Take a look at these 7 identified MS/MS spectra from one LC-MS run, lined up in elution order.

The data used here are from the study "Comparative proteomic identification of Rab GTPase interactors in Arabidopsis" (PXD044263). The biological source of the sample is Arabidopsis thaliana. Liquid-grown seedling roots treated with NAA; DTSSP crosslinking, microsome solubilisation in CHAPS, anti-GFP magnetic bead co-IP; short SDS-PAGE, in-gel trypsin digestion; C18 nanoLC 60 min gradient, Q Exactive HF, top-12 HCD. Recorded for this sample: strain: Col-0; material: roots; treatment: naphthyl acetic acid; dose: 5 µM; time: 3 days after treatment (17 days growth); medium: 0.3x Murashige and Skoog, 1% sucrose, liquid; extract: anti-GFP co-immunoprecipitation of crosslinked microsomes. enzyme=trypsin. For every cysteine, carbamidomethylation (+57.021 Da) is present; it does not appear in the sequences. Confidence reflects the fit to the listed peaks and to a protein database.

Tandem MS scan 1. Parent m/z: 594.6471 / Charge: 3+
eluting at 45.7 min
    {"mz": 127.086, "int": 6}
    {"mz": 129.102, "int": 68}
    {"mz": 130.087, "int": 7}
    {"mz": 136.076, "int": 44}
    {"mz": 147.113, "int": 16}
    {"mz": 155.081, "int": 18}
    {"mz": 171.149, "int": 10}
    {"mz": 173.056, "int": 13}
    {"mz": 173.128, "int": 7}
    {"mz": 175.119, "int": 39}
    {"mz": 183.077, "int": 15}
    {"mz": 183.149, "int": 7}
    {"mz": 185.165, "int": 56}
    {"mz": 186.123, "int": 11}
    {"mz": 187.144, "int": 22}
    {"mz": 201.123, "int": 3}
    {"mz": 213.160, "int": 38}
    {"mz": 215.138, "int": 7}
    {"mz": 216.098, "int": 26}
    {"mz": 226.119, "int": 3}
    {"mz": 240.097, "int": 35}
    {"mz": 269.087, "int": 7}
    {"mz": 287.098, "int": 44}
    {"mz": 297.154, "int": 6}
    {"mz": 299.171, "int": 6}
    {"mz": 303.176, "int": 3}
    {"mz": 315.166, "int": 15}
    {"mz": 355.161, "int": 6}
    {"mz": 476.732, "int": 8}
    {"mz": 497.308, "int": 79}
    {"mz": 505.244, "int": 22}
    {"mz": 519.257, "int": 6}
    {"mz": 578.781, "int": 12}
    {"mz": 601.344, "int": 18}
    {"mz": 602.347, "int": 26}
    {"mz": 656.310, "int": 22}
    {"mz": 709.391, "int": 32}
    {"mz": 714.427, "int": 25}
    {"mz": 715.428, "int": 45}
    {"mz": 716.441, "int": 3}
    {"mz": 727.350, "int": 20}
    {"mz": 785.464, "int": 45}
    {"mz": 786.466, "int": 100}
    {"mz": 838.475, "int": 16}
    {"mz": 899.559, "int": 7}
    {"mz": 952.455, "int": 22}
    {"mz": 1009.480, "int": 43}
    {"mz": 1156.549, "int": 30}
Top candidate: VLVTNVFGPQAHEQSR - high
Formula: C78H124N24O24; Mass error: -1.4 ppm; Cleavages seen: 8 of 15; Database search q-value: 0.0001; Precursor neutral mass: 1780.919 Da
Ion assignments: 175.119 (y1+), 185.165 (a2+), 213.160 (b2+), 297.154 (int(PQA)), 315.166 (int(VTN)), 476.732 (y8++), 505.244 (y9++), 519.257 (y4+), 578.781 (y10++), 656.310 (y5+), 727.350 (y6+), 952.455 (y8+), 1009.480 (y9+), 1156.549 (y10+)

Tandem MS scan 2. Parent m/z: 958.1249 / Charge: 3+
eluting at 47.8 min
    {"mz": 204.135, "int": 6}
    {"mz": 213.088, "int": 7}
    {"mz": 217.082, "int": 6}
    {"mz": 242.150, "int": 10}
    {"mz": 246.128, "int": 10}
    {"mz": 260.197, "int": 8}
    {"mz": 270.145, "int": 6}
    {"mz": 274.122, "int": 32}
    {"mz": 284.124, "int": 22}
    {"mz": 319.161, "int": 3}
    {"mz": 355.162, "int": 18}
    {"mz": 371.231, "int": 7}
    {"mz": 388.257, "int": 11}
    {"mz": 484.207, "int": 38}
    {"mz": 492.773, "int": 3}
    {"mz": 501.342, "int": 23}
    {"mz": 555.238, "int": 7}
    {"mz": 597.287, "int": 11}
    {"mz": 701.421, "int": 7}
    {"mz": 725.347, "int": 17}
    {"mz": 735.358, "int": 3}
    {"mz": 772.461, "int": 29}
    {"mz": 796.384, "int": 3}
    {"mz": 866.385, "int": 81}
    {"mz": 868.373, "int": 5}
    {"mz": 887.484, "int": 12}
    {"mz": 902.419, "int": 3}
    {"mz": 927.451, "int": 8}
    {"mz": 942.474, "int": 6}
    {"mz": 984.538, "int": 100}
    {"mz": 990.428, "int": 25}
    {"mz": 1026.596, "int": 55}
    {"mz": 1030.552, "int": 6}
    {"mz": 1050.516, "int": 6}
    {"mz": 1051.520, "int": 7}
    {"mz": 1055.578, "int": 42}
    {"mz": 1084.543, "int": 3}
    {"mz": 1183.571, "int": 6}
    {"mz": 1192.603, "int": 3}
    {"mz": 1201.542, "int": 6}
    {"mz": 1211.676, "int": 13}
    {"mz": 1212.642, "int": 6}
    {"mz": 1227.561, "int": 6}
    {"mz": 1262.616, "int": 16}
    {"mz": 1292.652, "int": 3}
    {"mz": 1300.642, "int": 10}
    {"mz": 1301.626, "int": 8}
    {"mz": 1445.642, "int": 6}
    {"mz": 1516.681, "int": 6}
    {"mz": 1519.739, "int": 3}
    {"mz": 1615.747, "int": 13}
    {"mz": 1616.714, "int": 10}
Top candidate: LCSETDQRPGGNTGSTGVAPDAAEIQLK - fairly high
Formula: C117H194N36O46S; Mass error: -4.9 ppm; Cleavages seen: 12 of 27; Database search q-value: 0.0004; Protein: Phosphatidylinositol-3-phosphatase SAC1 (SAC1, Q7XZU3); Organism: Arabidopsis thaliana; Precursor neutral mass: 2871.353 Da
Ion assignments: 213.088 (int(PD)), 217.082 (int(SE)), 242.150 (int(IQ)), 246.128 (a2+), 260.197 (y2+), 274.122 (b2+), 284.124 (int(APD)), 355.162 (int(APDA)), 371.231 (y3-NH3+), 388.257 (y3+), 484.207 (int(PDAAE)), 492.773 (y9++), 501.342 (y4+), 597.287 (int(PDAAEI)), 701.421 (y6+), 772.461 (y7+), 887.484 (y8+), 984.538 (y9+), 990.428 (b8+), 1055.578 (y10+), 1183.571 (y24-NH3++), 1201.542 (b11+), 1211.676 (y12+)

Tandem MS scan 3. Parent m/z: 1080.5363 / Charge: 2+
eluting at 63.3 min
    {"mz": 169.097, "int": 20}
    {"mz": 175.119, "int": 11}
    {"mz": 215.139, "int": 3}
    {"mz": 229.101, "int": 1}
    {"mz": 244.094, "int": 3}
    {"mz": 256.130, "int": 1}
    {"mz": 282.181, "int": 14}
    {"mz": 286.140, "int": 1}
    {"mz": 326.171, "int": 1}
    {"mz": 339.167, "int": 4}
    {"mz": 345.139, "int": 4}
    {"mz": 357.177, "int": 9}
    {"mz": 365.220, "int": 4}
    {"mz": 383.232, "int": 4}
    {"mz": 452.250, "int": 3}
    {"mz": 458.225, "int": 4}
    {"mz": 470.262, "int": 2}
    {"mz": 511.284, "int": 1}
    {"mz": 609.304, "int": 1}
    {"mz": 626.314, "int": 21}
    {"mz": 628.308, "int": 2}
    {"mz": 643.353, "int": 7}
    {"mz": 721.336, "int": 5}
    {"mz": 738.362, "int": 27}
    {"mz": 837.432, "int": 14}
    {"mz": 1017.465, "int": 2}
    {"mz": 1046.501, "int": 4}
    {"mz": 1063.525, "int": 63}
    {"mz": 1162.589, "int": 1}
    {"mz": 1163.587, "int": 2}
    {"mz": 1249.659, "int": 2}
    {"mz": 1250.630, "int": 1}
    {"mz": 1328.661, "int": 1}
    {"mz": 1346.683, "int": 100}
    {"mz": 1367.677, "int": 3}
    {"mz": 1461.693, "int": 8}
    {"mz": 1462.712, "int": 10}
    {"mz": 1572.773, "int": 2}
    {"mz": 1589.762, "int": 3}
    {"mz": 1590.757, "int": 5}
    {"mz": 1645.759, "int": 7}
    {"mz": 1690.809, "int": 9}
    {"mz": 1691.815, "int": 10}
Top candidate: TSPALTQDPSVPEVPYMTAR - high
Formula: C94H150N24O32S; Mass error: +0.5 ppm; Cleavages seen: 11 of 19; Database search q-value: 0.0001; Precursor neutral mass: 2159.058 Da
Ion assignments: 169.097 (int(PA)), 175.119 (y1+), 215.139 (int(LT)), 244.094 (int(QD)), 256.130 (int(SPA)), 282.181 (int(PAL)), 286.140 (b3+), 326.171 (int(VPE)), 339.167 (b4-H2O+), 345.139 (int(TQD)), 357.177 (b4+), 383.232 (int(PALT)), 452.250 (b5-H2O+), 458.225 (int(LTQD)), 470.262 (b5+), 511.284 (int(PALTQ)), 626.314 (int(PALTQD)), 721.336 (y6-NH3+), 738.362 (y6+), 837.432 (y7+), 1046.501 (y9-NH3+), 1063.525 (y9+), 1162.589 (y10+), 1328.661 (y12-H2O+), 1346.683 (y12+), 1461.693 (y13+), 1589.762 (y14+), 1590.757 (y14+ M+1), 1690.809 (y15+), 1691.815 (y15+ M+1)

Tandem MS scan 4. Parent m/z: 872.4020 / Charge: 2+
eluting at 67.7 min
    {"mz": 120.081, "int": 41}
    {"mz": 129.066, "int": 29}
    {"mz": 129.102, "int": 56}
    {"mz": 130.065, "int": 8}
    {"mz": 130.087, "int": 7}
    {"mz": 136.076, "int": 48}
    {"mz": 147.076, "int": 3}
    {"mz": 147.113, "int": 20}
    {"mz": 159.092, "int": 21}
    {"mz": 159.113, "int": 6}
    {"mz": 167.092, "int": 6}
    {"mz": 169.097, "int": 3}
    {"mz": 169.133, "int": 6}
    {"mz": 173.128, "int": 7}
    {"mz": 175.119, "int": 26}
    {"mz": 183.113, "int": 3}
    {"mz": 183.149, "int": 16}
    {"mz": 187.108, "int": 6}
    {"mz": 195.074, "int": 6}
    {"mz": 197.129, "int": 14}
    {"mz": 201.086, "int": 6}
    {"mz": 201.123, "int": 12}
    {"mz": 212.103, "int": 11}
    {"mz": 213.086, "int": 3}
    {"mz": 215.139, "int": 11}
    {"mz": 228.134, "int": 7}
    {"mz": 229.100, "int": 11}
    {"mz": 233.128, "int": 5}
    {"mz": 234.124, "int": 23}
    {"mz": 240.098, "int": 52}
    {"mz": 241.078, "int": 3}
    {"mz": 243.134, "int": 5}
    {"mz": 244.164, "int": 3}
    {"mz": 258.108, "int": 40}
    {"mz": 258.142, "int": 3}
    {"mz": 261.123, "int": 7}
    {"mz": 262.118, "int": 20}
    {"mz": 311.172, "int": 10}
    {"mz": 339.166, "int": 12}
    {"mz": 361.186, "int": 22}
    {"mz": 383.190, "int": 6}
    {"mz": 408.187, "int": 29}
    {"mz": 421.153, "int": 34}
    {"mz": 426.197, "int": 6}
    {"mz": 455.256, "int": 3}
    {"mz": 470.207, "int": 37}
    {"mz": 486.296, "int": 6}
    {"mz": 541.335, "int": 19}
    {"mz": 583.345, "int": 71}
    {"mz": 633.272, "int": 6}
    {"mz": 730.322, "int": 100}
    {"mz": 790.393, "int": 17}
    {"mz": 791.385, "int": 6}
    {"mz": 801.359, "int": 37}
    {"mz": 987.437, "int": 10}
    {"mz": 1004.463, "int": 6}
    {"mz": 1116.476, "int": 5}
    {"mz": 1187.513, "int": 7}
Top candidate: EQVSLAEWAPYCYK - high
Formula: C80H114N18O24S; Mass error: -4.6 ppm; Cleavages seen: 9 of 13; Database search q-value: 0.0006; Precursor neutral mass: 1742.789 Da
Ion assignments: 129.102 (y1-H2O+), 130.087 (y1-NH3+), 136.076 (immonium Y), 147.113 (y1+), 159.092 (immonium W), 159.113 (int(VS-CO)), 169.097 (int(AP)), 173.128 (int(SL-CO)), 183.113 (int(SL-H2O)), 187.108 (int(VS)), 201.086 (int(AE)), 201.123 (int(SL)), 228.134 (int(QV)), 233.128 (int(PY-CO)), 240.098 (b2-H2O+), 258.108 (b2+), 261.123 (int(PY)), 339.166 (b3-H2O+), 421.153 (int(PYC)), 426.197 (b4-H2O+), 470.207 (y3+), 633.272 (y4+), 730.322 (y5+), 801.359 (y6+), 987.437 (y7+), 1116.476 (y8+), 1187.513 (y9+)

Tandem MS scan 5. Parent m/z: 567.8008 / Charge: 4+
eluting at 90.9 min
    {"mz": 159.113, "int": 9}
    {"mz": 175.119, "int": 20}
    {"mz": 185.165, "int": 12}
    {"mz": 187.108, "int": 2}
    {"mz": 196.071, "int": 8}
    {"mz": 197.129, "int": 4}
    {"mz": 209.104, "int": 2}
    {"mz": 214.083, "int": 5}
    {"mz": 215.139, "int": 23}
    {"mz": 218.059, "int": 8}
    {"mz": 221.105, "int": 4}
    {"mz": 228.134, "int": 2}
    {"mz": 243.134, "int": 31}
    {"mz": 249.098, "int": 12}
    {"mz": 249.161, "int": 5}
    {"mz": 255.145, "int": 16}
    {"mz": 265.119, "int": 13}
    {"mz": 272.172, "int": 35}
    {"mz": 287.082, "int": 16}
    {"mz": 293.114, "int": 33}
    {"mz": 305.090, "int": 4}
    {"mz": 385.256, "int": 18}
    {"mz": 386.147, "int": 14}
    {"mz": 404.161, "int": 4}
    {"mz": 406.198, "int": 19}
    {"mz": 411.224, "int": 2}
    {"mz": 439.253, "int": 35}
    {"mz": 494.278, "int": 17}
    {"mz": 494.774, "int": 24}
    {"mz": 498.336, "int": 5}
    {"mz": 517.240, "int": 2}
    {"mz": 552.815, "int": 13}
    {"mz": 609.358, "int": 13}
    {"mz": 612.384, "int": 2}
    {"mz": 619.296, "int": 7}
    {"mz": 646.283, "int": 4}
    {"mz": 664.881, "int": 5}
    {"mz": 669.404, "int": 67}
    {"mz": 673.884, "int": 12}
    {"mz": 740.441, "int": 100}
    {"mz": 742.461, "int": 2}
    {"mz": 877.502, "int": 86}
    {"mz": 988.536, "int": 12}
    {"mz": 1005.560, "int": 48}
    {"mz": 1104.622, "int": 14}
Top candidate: GCSVIELYELVQHAGNILPR - high
Formula: C100H162N28O30S; Mass error: +0.4 ppm; Cleavages seen: 17 of 19; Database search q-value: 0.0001; Precursor neutral mass: 2267.174 Da
Ion assignments: 159.113 (int(SV-CO)), 175.119 (y1+), 187.108 (int(SV)), 209.104 (int(HA)), 215.139 (int(IE-CO)), 218.059 (b2+), 228.134 (int(VQ)), 243.134 (int(IE)), 255.145 (y2-NH3+), 265.119 (int(YE-CO)), 272.172 (y2+), 287.082 (b3-H2O+), 293.114 (int(YE)), 305.090 (b3+), 385.256 (y3+), 386.147 (b4-H2O+), 404.161 (b4+), 406.198 (int(ELY)), 439.253 (y8++), 494.774 (y9-NH3++), 498.336 (y4+), 517.240 (b5+), 552.815 (y10++), 609.358 (y11++), 612.384 (y5+), 646.283 (b6+), 664.881 (y12-H2O++), 669.404 (y6+), 673.884 (y12++), 740.441 (y7+), 877.502 (y8+), 988.536 (y9-NH3+), 1005.560 (y9+), 1104.622 (y10+)

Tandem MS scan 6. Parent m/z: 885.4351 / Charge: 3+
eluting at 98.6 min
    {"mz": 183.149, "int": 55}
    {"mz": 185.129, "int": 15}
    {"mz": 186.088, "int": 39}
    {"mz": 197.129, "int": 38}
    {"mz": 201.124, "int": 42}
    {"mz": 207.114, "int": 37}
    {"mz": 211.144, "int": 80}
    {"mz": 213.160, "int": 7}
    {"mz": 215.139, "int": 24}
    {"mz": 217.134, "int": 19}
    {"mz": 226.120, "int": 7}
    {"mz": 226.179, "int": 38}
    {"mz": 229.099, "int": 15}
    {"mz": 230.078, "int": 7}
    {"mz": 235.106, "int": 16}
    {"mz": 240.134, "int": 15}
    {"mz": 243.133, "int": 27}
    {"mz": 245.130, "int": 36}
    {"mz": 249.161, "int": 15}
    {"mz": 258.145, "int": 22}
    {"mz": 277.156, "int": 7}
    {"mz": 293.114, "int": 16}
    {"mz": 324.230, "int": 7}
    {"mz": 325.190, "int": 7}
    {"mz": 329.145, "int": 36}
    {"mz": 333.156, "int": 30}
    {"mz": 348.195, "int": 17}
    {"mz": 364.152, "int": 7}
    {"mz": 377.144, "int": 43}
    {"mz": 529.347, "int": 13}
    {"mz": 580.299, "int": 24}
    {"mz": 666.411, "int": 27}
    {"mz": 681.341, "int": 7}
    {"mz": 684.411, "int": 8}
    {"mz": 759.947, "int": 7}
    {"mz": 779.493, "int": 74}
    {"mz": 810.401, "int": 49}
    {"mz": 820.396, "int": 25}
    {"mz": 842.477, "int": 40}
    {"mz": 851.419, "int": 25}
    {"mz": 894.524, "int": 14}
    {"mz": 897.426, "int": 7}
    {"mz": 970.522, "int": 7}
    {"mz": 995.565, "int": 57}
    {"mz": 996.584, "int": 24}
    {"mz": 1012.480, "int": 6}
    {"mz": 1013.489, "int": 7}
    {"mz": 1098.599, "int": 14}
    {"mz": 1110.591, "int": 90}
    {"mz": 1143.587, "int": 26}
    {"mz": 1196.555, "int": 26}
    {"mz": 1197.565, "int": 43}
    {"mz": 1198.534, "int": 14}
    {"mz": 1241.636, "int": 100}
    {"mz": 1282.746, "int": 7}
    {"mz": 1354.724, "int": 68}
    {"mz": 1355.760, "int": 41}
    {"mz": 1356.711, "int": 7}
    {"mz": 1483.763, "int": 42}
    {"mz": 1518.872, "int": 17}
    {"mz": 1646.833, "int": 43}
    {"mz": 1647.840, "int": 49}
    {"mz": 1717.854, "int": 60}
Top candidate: NAFNDVYIAYELMDTDLHQIIR - high
Formula: C119H180N30O37S; Mass error: -0.4 ppm; Cleavages seen: 13 of 21; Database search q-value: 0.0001; Protein: Mitogen-activated protein kinase 6 (MPK6, Q39026); Organism: Arabidopsis thaliana; Precursor neutral mass: 2653.283 Da
Ion assignments: 186.088 (b2+), 325.190 (y5-NH3++), 329.145 (int(NDV)), 333.156 (b3+), 348.195 (int(YIA)), 364.152 (int(AYE)), 377.144 (int(FND)), 529.347 (y4+), 666.411 (y5+), 779.493 (y6+), 894.524 (y7+), 995.565 (y8+), 1110.591 (y9+), 1241.636 (y10+), 1354.724 (y11+), 1483.763 (y12+), 1646.833 (y13+), 1647.840 (y13+ M+1), 1717.854 (y14+)

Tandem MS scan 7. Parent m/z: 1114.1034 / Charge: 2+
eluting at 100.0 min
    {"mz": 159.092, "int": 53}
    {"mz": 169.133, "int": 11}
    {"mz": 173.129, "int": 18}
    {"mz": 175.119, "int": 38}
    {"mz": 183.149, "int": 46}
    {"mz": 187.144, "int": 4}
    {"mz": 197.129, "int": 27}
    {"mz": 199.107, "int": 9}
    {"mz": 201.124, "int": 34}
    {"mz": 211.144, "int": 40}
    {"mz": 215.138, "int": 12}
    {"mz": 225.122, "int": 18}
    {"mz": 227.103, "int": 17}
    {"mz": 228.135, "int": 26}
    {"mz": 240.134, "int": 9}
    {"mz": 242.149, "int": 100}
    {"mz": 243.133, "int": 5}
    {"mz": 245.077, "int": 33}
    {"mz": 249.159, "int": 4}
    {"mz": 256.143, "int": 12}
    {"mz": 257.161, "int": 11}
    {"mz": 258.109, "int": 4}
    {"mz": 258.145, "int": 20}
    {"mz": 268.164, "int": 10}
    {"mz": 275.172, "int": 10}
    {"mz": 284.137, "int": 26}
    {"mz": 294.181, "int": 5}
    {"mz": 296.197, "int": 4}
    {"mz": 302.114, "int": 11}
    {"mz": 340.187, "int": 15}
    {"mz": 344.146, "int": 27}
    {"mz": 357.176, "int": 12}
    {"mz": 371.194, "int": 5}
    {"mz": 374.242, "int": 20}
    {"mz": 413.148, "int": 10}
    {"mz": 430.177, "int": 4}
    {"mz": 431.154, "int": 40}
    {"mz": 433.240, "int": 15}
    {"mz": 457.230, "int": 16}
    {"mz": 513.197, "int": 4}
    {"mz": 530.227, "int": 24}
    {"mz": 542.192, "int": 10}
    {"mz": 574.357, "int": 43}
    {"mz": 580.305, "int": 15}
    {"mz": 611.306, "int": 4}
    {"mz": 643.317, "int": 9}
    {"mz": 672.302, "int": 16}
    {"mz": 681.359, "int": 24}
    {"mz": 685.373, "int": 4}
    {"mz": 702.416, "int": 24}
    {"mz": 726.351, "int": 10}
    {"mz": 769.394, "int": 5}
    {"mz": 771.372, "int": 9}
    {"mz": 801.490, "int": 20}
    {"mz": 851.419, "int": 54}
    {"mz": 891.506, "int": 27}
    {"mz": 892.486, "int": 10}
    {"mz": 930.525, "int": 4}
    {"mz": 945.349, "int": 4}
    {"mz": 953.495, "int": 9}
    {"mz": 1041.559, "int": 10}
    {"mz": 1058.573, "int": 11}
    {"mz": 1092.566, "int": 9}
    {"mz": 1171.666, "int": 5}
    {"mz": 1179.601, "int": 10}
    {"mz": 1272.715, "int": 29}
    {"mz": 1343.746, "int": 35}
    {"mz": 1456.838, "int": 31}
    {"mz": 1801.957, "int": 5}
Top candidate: LQWDEVLATLQEVQSIVQK - high
Formula: C100H163N25O32; Mass error: +1.2 ppm; Cleavages seen: 13 of 18; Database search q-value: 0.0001; Precursor neutral mass: 2226.192 Da
Ion assignments: 159.092 (immonium W), 225.122 (b2-NH3+), 242.149 (b2+), 257.161 (y2-H2O+), 258.145 (y2-NH3+), 275.172 (y2+), 344.146 (int(DEV)), 357.176 (int(QEV)), 371.194 (int(LQE)), 374.242 (y3+), 413.148 (int(WDE-H2O)), 431.154 (int(WDE)), 457.230 (int(DEVL)), 530.227 (int(WDEV)), 574.357 (y5+), 672.302 (b5+), 702.416 (y6+), 771.372 (b6+), 801.490 (y7+), 930.525 (y8+), 1041.559 (y9-NH3+), 1058.573 (y9+), 1171.666 (y10+), 1272.715 (y11+), 1343.746 (y12+), 1456.838 (y13+)